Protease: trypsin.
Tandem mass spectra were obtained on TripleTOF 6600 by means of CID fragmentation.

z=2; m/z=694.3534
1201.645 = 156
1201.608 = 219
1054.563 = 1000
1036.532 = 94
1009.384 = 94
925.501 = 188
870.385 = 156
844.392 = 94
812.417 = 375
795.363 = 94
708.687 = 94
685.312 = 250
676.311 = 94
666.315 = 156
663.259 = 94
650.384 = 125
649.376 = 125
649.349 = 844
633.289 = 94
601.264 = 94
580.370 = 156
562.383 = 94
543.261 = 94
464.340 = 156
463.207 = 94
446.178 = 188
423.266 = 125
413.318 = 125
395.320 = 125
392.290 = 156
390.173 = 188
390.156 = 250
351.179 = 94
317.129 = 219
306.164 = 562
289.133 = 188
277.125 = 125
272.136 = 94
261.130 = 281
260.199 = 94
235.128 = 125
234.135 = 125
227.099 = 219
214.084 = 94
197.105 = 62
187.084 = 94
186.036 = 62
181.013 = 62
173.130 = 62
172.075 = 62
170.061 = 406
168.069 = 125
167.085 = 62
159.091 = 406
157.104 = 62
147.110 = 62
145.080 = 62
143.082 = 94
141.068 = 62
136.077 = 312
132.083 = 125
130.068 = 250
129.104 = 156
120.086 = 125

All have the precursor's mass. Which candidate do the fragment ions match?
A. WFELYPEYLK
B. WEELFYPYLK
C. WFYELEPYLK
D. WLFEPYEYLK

Final answer: A, WFELYPEYLK. Totals of matched b and y ions: 8 for A, 4 for B, 6 for C and 5 for D.

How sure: firm
Explained peaks: [(147.11, "y1"), (260.20, "y2"), (423.27, "y3"), (649.35, "y5"), (812.42, "y6"), (925.50, "y7"), (1054.56, "y8"), (1201.61, "y9"), (129.10, "y1-H2O"), (1036.53, "y8-H2O"), (306.16, "a2"), (136.08, "Imm-Y"), (159.09, "Imm-W")]